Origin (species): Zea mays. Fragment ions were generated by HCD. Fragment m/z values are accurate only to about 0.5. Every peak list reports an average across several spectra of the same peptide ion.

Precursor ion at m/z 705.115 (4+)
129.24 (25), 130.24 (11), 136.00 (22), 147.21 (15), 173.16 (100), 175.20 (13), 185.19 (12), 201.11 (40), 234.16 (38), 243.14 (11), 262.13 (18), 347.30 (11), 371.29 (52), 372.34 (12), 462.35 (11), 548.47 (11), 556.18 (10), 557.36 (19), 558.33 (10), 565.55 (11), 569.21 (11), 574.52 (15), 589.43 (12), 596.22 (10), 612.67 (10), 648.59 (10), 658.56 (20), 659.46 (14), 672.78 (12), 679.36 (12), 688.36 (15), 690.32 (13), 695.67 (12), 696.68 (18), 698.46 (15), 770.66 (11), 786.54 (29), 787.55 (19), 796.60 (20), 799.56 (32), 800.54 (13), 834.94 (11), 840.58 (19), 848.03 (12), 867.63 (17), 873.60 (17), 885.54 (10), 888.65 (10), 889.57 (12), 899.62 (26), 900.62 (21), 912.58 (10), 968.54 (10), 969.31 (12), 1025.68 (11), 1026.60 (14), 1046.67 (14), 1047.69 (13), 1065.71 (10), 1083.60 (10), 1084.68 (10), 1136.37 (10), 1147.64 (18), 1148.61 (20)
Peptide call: SIVNQQVIHETDIDAQNITHVDISK
Confidence: 99%
Modifications: none
Formula: C120H197N35O43
Share of listed intensity explained: 30%
Order taken from the database: S1-I2, V3-I8, H9-E10, T11-Q16, H20-V21
Fragment ions: 147.21 = y1 | 173.16 = a2 | 201.11 = b2 | 234.16 = y2 | 347.30 = y3 | 462.35 = y4 | 698.46 = y6 | 799.56 = y7 | 800.54 = y7 iso1 | 912.58 = y8 | 968.54 = y17++ | 1026.60 = y9 | 1148.61 = b10